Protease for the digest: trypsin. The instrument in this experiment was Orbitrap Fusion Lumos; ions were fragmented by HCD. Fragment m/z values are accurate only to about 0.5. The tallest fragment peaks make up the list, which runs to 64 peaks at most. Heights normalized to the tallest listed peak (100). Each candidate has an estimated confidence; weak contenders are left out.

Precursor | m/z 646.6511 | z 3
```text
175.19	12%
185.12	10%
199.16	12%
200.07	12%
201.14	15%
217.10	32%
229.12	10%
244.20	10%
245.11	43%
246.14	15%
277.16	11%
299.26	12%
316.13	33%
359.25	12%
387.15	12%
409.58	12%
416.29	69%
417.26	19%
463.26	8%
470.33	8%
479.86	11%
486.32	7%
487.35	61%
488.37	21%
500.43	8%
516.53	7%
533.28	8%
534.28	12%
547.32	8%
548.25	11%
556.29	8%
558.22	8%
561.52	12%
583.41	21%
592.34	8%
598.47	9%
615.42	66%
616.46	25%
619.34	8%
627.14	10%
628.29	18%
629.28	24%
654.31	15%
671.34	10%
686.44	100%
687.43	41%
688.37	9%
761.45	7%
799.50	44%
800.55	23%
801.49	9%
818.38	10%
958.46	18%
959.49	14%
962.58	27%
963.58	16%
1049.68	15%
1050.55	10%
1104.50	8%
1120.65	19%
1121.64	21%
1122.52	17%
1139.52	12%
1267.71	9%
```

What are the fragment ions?
175.19 is y1 +R | 359.25 is y3 +LA | 416.29 is y4 +G | 487.35 is y5 +A | 244.20 is y5++ | 615.42 is y6 +Q | 686.44 is y7 +A | 799.50 is y8 +L | 962.58 is y9 +Y | 1049.68 is y10 +S | 1120.65 is y11 +A | 1267.71 is y12 +M[Oxidation] | 245.11 is b2 +DE | 316.13 is b3 +A | 387.15 is b4 +A | 558.22 is b6 +NG | 671.34 is b7 +L | 818.38 is b8 +M[Oxidation] | 1139.52 is b11 +ASY | 627.14 is b12++ +L | 229.12 is y2-NH3 | 470.33 is y5-NH3 | 516.53 is y10-H2O++ | 654.31 is b7-NH3 | 958.46 is b10-H2O | 479.86 is b10-H2O++ | 217.10 is a2 | 417.26 is y4 isotope | 488.37 is y5 isotope | 616.46 is y6 isotope | 687.43 is y7 isotope | 800.55 is y8 isotope | 959.49 is b10-H2O isotope | 963.58 is y9 isotope | 1050.55 is y10 isotope

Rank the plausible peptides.
DEAANGLM[Oxidation]ASYLAQAGLAR
Reliability: 99%